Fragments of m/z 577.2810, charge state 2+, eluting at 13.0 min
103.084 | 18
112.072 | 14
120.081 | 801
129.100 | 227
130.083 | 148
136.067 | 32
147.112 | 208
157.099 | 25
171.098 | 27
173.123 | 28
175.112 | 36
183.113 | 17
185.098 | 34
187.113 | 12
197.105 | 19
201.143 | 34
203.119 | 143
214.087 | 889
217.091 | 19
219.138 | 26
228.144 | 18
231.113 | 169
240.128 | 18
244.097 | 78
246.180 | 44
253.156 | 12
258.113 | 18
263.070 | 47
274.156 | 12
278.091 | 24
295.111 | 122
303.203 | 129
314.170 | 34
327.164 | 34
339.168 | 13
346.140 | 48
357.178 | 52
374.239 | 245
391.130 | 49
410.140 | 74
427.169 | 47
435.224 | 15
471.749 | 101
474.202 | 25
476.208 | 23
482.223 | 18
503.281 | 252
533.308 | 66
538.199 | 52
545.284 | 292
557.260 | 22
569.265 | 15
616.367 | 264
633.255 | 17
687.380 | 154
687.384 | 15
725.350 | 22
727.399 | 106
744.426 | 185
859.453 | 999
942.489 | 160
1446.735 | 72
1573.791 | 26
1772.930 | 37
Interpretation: FM[Oxidation]DQIEAGVK (99%)
Modifications: oxidation on M2 | Chemical formula: C50H80N12O17S | Calculated monoisotopic mass: 1152.5485 Da | Precursor error: -0.9 ppm | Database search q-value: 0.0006
What each peak is:
103.084 | 18 [unassigned]
112.072 | 14 [unassigned]
120.081 | 801 [immonium F]
129.100 | 227 [unassigned]
130.083 | 148 [unassigned]
136.067 | 32 [unassigned]
147.112 | 208 [y1]
157.099 | 25 [GV internal]
171.098 | 27 [unassigned]
173.123 | 28 [unassigned]
175.112 | 36 [unassigned]
183.113 | 17 [unassigned]
185.098 | 34 [unassigned]
187.113 | 12 [unassigned]
197.105 | 19 [unassigned]
201.143 | 34 [unassigned]
203.119 | 143 [unassigned]
214.087 | 889 [unassigned]
217.091 | 19 [unassigned]
219.138 | 26 [unassigned]
228.144 | 18 [unassigned]
231.113 | 169 [b2-64]
240.128 | 18 [unassigned]
244.097 | 78 [unassigned]
246.180 | 44 [y2]
253.156 | 12 [unassigned]
258.113 | 18 [unassigned]
263.070 | 47 [M[Oxidation]D internal]
274.156 | 12 [unassigned]
278.091 | 24 [unassigned]
295.111 | 122 [b2]
303.203 | 129 [y3]
314.170 | 34 [IEA internal]
327.164 | 34 [unassigned]
339.168 | 13 [unassigned]
346.140 | 48 [b3-64]
357.178 | 52 [DQI internal]
374.239 | 245 [y4]
391.130 | 49 [M[Oxidation]DQ internal]
410.140 | 74 [b3]
427.169 | 47 [unassigned]
435.224 | 15 [unassigned]
471.749 | 101 [unassigned]
474.202 | 25 [b4-64]
476.208 | 23 [unassigned]
482.223 | 18 [unassigned]
503.281 | 252 [y5]
533.308 | 66 [unassigned]
538.199 | 52 [b4]
545.284 | 292 [prec-64^2+]
557.260 | 22 [unassigned]
569.265 | 15 [unassigned]
616.367 | 264 [y6]
633.255 | 17 [unassigned]
687.380 | 154 [unassigned]
687.384 | 15 [unassigned]
725.350 | 22 [unassigned]
727.399 | 106 [y7-17]
744.426 | 185 [y7]
859.453 | 999 [y8]
942.489 | 160 [y9-64]
1446.735 | 72 [unassigned]
1573.791 | 26 [unassigned]
1772.930 | 37 [unassigned]

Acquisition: Digestion was done with trypsin.